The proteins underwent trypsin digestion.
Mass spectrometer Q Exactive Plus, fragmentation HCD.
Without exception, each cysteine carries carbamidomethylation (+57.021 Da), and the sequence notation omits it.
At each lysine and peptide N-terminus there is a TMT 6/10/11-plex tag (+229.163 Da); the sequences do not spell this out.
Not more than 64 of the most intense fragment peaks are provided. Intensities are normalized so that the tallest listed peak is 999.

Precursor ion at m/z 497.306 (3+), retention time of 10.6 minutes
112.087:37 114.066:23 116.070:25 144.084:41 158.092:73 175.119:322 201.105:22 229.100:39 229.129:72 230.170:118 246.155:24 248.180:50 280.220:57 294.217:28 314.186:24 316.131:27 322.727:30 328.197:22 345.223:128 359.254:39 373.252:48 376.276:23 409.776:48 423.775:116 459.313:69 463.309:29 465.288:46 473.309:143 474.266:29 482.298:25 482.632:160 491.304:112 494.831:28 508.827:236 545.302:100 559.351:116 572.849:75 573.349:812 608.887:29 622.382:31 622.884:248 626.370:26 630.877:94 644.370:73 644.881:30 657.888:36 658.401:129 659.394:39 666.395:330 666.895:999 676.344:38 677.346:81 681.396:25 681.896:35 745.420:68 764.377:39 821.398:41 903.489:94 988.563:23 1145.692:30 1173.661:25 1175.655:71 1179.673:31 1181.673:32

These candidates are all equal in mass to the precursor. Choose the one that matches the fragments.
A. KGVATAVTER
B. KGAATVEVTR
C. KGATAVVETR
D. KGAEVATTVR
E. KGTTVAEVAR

E, KGTTVAEVAR.

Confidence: 99%
Annotation: 112.087 = imm(R-NH3) | 158.092 = y1-NH3+ | 175.119 = y1+ | 229.129 = y2-NH3+ | 230.170 = tag ion | 246.155 = y2+ | 294.217 = b1++ | 322.727 = b2++ | 328.197 = y3-NH3+ | 345.223 = y3+ | 373.252 = b3++ | 423.775 = b4++ | 473.309 = b5++ | 474.266 = y4+ | 491.304 = precursor-H2O+++ | 508.827 = b6++ | 545.302 = y5+ | 573.349 = b7++ | 622.884 = b8++ | 644.370 = y6+ | 658.401 = b9++ | 745.420 = y7+ | 903.489 = y9+ | 1145.692 = b7+